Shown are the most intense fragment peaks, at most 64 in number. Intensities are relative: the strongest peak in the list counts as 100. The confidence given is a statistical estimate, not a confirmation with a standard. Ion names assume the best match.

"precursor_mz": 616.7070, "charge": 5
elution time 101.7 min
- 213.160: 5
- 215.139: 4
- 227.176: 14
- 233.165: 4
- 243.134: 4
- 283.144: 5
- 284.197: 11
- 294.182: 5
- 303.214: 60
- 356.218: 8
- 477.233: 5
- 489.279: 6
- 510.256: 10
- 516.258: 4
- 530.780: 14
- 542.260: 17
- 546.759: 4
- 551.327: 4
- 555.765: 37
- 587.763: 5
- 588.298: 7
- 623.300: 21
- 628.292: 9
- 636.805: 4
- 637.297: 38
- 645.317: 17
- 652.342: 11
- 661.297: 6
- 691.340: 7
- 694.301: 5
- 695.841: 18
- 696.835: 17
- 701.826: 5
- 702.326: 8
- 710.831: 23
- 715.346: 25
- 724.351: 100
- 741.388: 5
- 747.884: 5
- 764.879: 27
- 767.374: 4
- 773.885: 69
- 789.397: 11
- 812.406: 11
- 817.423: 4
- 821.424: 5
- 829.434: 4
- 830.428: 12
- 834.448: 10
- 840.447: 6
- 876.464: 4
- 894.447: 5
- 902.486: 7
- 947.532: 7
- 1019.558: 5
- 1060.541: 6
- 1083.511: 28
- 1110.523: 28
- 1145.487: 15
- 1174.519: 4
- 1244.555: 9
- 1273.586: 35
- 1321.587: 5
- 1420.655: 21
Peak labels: b2 213.160 | internal TL 215.139 | y2 303.214 | y4 489.279 | y14^3+ 516.258 | y9^2+ 530.780 | b9-18^2+ 546.759 | b9^2+ 555.765 | y10^2+ 588.298 | b10-18^2+ 628.292 | y11-17^2+ 636.805 | b10^2+ 637.297 | y11^2+ 645.317 | y5 652.342 | y12^2+ 695.841 | b11-18^2+ 701.826 | b11-18^2+ isotope 702.326 | b11^2+ 710.831 | y13-18^2+ 715.346 | y13^2+ 724.351 | y14-18^2+ 764.879 | b12^2+ 767.374 | y14^2+ 773.885 | y6 789.397 | y15-18^2+ 821.424 | y15^2+ 830.428 | b7 894.447 | y7 902.486 | b9 1110.523 | b10 1273.586 | b11 1420.655
Proposed peptide: VLW[+31.9898]HPTQTDYFIVGTNDGTLHYADKR
P(correct): 0.80
Also possible: something unlisted (0.20)

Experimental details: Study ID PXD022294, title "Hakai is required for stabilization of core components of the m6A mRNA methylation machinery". The biological source of the sample is Drosophila melanogaster. The sample: strain: S2R+; material: cells; silac mix: Hakai knockdown (heavy) vs lacZ control knockdown (light), forward. The proteins had been digested by trypsin. Spectra from Q Exactive Plus, fragmentation method HCD.